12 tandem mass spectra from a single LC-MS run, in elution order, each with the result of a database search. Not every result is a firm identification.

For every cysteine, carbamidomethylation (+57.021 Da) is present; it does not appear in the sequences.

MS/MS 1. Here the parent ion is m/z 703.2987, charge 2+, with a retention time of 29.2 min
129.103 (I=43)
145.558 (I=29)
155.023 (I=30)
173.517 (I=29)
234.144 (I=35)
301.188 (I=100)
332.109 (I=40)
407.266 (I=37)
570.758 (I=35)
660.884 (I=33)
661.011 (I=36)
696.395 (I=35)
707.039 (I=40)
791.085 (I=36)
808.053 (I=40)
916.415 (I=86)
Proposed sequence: SEDASPSCGDVPGK (60%)
Fragment assignments: 301.19 -> y3 | 916.42 -> y9 | 332.11 -> b3 | 129.10 -> y1-H2O

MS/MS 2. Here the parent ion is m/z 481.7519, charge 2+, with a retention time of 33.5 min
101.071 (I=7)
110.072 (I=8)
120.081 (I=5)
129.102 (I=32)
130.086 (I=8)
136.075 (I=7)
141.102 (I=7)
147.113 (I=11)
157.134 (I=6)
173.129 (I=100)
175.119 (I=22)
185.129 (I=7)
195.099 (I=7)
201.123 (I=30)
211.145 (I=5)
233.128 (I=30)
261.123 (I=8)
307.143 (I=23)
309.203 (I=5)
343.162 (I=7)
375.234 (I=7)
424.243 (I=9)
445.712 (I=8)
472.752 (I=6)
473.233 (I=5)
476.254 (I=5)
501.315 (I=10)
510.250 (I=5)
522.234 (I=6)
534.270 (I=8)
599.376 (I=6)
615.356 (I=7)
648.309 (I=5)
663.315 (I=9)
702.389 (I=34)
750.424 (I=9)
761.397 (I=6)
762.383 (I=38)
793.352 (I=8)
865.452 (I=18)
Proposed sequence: TVVENICK (99%)
Modified residues: only the fixed ones
Theoretical neutral mass: 961.4903 Da
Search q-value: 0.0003
From protein: Nuclear pore complex protein Nup107 (Nup107, Q8BH74)
Position in protein: 639-646
Fragment assignments: 147.11 -> y1 | 307.14 -> y2 | 534.27 -> y4 | 663.32 -> y5 | 762.38 -> y6 | 201.12 -> b2 | 129.10 -> y1-H2O | 130.09 -> y1-NH3 | 173.13 -> a2 | 472.75 -> precursor-H2O++ | 343.16 -> int. VEN

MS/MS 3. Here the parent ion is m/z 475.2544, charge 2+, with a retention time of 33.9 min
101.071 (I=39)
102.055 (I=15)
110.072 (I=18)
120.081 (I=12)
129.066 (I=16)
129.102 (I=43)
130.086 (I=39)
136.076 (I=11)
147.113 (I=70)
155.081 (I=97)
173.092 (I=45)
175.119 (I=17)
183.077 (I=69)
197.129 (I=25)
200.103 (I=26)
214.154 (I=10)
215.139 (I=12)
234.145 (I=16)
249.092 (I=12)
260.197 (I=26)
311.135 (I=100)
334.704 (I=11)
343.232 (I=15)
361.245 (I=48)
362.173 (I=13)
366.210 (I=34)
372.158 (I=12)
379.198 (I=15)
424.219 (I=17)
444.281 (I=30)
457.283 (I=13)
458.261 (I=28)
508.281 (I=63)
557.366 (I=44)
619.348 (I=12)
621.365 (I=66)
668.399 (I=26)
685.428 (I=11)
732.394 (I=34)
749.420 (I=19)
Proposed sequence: EAQLM[+15.9949]TLK (99%)
Modified residues: oxidation on M5
Theoretical neutral mass: 948.4950 Da
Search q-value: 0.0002
From protein: Glycerol-3-phosphate dehydrogenase, mitochondrial (Gpd2, Q64521)
Position in protein: 58-65
Fragment assignments: 147.11 -> y1 | 260.20 -> y2 | 361.25 -> y3 | 508.28 -> y4 | 621.37 -> y5 | 749.42 -> y6 | 129.10 -> y1-H2O | 130.09 -> y1-NH3 | 343.23 -> y3-H2O | 444.28 -> y4-CH4SO | 557.37 -> y5-CH4SO | 685.43 -> y6-CH4SO | 732.39 -> y6-NH3 | 366.21 -> y6-H2O++ | 183.08 -> b2-H2O | 311.14 -> b3-H2O | 424.22 -> b4-H2O | 102.06 -> a1 | 173.09 -> a2 | 197.13 -> int. TL-H2O | 200.10 -> int. AQ | 215.14 -> int. TL | 249.09 -> int. M[+15.9949]T | 362.17 -> int. LM[+15.9949]T | 101.07 -> immonium Q

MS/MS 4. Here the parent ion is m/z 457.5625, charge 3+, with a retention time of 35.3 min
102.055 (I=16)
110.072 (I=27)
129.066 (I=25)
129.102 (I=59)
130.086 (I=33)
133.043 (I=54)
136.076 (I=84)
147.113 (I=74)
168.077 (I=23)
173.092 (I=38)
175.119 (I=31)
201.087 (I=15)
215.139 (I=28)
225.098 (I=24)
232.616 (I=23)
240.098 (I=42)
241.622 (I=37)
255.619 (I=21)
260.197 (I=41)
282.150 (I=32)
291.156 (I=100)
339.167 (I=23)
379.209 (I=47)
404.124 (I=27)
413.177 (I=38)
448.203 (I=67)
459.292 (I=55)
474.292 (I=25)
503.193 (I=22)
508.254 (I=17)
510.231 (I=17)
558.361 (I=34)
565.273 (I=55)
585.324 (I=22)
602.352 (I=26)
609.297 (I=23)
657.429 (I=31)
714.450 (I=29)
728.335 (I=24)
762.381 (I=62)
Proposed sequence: TSHSPVCQDVLK (99%)
Modified residues: only the fixed ones
Theoretical neutral mass: 1369.6660 Da
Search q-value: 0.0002
From protein: Intraflagellar transport protein 172 homolog (Ift172, Q6VH22)
Position in protein: 1721-1732
Fragment assignments: 147.11 -> y1 | 260.20 -> y2 | 474.29 -> y4 | 602.35 -> y5 | 762.38 -> y6 | 413.18 -> b4 | 510.23 -> b5 | 255.62 -> b5++ | 609.30 -> b6 | 129.10 -> y1-H2O | 130.09 -> y1-NH3 | 585.32 -> y5-NH3 | 404.12 -> int. CQD | 503.19 -> int. VCQD | 110.07 -> immonium H | 133.04 -> immonium C(cam)

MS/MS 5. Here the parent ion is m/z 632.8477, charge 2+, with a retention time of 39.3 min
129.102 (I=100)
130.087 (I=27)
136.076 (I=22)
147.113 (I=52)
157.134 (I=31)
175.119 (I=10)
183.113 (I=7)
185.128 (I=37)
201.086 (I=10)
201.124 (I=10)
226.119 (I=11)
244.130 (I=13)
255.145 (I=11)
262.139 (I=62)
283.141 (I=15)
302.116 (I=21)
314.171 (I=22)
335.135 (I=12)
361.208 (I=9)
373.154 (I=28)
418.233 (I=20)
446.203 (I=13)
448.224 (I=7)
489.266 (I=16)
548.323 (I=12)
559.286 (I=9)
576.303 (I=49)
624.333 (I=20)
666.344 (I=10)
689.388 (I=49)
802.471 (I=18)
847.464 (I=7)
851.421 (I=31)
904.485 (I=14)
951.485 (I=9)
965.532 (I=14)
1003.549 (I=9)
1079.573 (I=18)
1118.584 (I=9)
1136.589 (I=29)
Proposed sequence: KGNYILSAGVDK (99%)
Modified residues: none
Theoretical neutral mass: 1263.6823 Da
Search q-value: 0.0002
From protein: F-box-like/WD repeat-containing protein TBL1X (Tbl1x, Q9QXE7)
Position in protein: 290-301
Fragment assignments: 147.11 -> y1 | 262.14 -> y2 | 361.21 -> y3 | 418.23 -> y4 | 489.27 -> y5 | 802.47 -> y8 | 965.53 -> y9 | 1079.57 -> y10 | 1136.59 -> y11 | 576.30 -> b5 | 689.39 -> b6 | 847.46 -> b8 | 904.49 -> b9 | 1003.55 -> b10 | 1118.58 -> b11 | 129.10 -> y1-H2O | 130.09 -> y1-NH3 | 244.13 -> y2-H2O | 283.14 -> b3-NH3 | 446.20 -> b4-NH3 | 559.29 -> b5-NH3 | 624.33 -> precursor-NH3++ | 183.11 -> int. LS-H2O | 201.12 -> int. LS | 335.14 -> int. GNY | 136.08 -> immonium Y

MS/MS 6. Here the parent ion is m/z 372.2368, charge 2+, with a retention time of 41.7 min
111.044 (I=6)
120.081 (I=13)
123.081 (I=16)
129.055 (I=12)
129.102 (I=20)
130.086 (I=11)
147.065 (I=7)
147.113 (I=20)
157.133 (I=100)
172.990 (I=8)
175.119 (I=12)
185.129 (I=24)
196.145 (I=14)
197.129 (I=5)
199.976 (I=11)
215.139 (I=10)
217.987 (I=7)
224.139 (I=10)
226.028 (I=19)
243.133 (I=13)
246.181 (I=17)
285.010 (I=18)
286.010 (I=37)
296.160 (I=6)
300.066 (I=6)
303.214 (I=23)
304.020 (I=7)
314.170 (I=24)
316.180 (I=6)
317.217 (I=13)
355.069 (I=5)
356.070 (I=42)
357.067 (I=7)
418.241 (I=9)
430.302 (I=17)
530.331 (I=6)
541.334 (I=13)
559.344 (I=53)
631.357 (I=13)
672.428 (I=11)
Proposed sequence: ALELAVK (99%)
Modified residues: none
Theoretical neutral mass: 742.4589 Da
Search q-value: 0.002
From protein: Intraflagellar transport protein 80 homolog (Ift80, Q8K057)
Position in protein: 701-707
Fragment assignments: 147.11 -> y1 | 246.18 -> y2 | 317.22 -> y3 | 430.30 -> y4 | 559.34 -> y5 | 672.43 -> y6 | 185.13 -> b2 | 314.17 -> b3 | 129.10 -> y1-H2O | 130.09 -> y1-NH3 | 541.33 -> y5-H2O | 296.16 -> b3-H2O | 157.13 -> a2 | 215.14 -> int. LE-CO | 243.13 -> int. LE

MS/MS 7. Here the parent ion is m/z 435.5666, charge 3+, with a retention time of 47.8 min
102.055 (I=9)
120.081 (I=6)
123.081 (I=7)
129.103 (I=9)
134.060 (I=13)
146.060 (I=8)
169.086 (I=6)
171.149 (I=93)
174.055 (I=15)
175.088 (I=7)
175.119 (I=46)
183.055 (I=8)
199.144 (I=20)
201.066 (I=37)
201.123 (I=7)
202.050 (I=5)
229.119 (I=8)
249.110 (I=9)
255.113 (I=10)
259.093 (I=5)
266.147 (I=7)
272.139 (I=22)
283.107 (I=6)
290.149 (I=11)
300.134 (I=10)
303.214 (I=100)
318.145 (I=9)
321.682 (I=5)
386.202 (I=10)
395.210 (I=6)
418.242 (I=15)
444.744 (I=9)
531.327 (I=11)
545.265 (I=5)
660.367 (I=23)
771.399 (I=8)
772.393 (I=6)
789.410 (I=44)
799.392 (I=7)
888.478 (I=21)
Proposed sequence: VVDTIDQLVM[+15.9949]R (90%)
Modified residues: oxidation on M10
Theoretical neutral mass: 1303.6806 Da
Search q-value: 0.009
From protein: SURP and G-patch domain-containing protein 2 (Sugp2, Q8CH09)
Position in protein: 569-579
Fragment assignments: 175.12 -> y1 | 199.14 -> b2 | 771.40 -> b7 | 545.27 -> y9-NH3++ | 171.15 -> a2

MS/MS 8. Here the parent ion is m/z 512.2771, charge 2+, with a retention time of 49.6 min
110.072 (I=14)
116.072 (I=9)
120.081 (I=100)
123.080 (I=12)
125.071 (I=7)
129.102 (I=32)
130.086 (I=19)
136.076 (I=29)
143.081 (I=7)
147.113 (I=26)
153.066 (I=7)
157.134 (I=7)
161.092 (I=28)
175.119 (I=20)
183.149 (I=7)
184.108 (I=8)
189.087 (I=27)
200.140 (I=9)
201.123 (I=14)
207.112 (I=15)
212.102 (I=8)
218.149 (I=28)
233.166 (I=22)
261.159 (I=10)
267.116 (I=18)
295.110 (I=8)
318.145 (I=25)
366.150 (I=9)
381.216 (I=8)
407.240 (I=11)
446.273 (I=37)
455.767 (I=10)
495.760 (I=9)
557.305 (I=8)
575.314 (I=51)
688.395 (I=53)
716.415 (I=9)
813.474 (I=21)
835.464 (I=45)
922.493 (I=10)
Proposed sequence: TSFLEGTLR (99%)
Modified residues: none
Theoretical neutral mass: 1022.5397 Da
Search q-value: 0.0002
From protein: Unconventional myosin-X (Myo10, F8VQB6)
Position in protein: 1886-1894
Fragment assignments: 175.12 -> y1 | 446.27 -> y4 | 575.31 -> y5 | 688.40 -> y6 | 835.46 -> y7 | 922.49 -> y8 | 189.09 -> b2 | 557.31 -> y5-H2O | 318.15 -> b3-H2O | 161.09 -> a2 | 233.17 -> int. FL-CO | 261.16 -> int. FL | 120.08 -> immonium F

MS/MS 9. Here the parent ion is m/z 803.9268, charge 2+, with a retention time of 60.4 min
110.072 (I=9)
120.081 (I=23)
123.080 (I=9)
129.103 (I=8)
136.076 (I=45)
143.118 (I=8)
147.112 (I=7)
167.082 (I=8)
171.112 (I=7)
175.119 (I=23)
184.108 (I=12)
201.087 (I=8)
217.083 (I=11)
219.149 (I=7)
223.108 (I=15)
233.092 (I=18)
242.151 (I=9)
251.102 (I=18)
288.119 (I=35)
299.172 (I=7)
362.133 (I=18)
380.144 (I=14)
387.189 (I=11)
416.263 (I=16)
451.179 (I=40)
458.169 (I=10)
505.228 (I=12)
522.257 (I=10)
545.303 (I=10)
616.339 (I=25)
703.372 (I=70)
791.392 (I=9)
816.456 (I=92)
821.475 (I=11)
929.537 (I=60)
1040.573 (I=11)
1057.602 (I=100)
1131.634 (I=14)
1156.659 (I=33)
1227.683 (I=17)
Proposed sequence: YSEAVQLLSAELQR (99%)
Modified residues: none
Theoretical neutral mass: 1605.8362 Da
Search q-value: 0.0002
Fragment assignments: 175.12 -> y1 | 416.26 -> y3 | 545.30 -> y4 | 616.34 -> y5 | 703.37 -> y6 | 816.46 -> y7 | 929.54 -> y8 | 1057.60 -> y9 | 1156.66 -> y10 | 251.10 -> b2 | 380.14 -> b3 | 451.18 -> b4 | 791.39 -> b7 | 1040.57 -> y9-NH3 | 233.09 -> b2-H2O | 362.13 -> b3-H2O | 223.11 -> a2 | 143.12 -> int. AV-CO | 171.11 -> int. AV | 201.09 -> int. EA | 217.08 -> int. SE | 242.15 -> int. QL | 288.12 -> int. SEA | 299.17 -> int. AVQ | 387.19 -> int. SEAV | 136.08 -> immonium Y

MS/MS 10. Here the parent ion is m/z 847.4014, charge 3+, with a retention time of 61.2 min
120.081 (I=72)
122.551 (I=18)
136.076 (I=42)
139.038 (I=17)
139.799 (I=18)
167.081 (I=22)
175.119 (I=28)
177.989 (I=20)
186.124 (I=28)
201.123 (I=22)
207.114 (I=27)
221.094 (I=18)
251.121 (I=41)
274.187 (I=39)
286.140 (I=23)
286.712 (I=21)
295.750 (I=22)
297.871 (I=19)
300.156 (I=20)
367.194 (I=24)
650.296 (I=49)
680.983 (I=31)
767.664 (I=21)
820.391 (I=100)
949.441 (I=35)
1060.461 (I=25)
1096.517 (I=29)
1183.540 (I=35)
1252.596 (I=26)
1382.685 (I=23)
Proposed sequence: GDIM[+15.9949]ITHFEPSISFEGLCSEVR (90%)
Modified residues: oxidation on M4
Theoretical neutral mass: 2539.1723 Da
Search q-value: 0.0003
From protein: Protein kinase C iota type (Prkci, Q62074)
Position in protein: 34-55
Fragment assignments: 175.12 -> y1 | 274.19 -> y2 | 650.30 -> y5 | 820.39 -> y7 | 949.44 -> y8 | 1096.52 -> y9 | 1183.54 -> y10 | 286.14 -> b3 | 1060.46 -> b9 | 201.12 -> int. SI | 300.16 -> int. EGL | 120.08 -> immonium F

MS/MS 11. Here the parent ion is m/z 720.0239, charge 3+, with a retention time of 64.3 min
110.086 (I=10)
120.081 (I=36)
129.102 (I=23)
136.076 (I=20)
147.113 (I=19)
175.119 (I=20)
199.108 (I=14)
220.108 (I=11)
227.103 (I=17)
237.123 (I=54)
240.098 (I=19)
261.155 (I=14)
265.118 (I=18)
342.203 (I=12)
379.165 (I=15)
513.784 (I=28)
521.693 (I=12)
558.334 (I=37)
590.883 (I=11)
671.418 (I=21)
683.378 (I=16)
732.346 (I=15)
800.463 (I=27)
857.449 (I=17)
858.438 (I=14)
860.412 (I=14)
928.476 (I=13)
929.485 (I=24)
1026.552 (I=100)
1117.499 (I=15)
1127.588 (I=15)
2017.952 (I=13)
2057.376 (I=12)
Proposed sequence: TYNISAM[+15.9949]SFTPEELAQALR (90%)
Modified residues: oxidation on M7
Theoretical neutral mass: 2157.0412 Da
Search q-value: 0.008
From protein: L-threonine 3-dehydrogenase, mitochondrial (Tdh, Q8K3F7)
Position in protein: 290-308
Fragment assignments: 175.12 -> y1 | 558.33 -> y5 | 671.42 -> y6 | 800.46 -> y7 | 1026.55 -> y9 | 513.78 -> y9++ | 1127.59 -> y10 | 265.12 -> b2 | 379.17 -> b3 | 237.12 -> a2 | 199.11 -> int. TP | 227.10 -> int. PE | 120.08 -> immonium F | 136.08 -> immonium Y

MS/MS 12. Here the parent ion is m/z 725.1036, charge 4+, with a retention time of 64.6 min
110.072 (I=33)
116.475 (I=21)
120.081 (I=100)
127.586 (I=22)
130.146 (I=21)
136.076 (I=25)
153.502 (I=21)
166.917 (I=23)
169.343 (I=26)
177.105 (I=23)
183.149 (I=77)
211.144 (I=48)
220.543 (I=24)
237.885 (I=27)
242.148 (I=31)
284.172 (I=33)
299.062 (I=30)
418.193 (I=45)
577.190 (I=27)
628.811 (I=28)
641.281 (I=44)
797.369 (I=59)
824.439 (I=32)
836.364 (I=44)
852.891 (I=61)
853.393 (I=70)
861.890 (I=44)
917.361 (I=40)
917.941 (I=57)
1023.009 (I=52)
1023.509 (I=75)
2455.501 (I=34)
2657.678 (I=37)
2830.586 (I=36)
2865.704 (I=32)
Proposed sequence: QNFFSQTPILQALQHVQASCDEAHK (90%)
Modified residues: only the fixed ones
Theoretical neutral mass: 2896.3926 Da
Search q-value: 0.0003
From protein: Integrator complex subunit 3 (Ints3, Q7TPD0)
Position in protein: 938-962
Fragment assignments: 284.17 -> y2 | 917.36 -> y8 | 641.28 -> y11++ | 797.37 -> y14++ | 917.94 -> y16++ | 1023.01 -> y18++ | 852.89 -> y15-NH3++ | 836.36 -> b7-NH3 | 183.15 -> int. PI-CO | 211.14 -> int. PI | 242.15 -> int. LQ | 110.07 -> immonium H | 120.08 -> immonium F | 853.39 -> y15-NH3++ 13C | 1023.51 -> y18++ 13C

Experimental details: The sample was taken from Mus musculus. Recorded for this sample: strain: E14 mouse embryonic stem cells; material: cell lysate; genotype: stable expression of human PADI4; extract: cyclic peptide pull-down. Proteolysis: trypsin. Data were collected with HCD fragmentation on Q Exactive.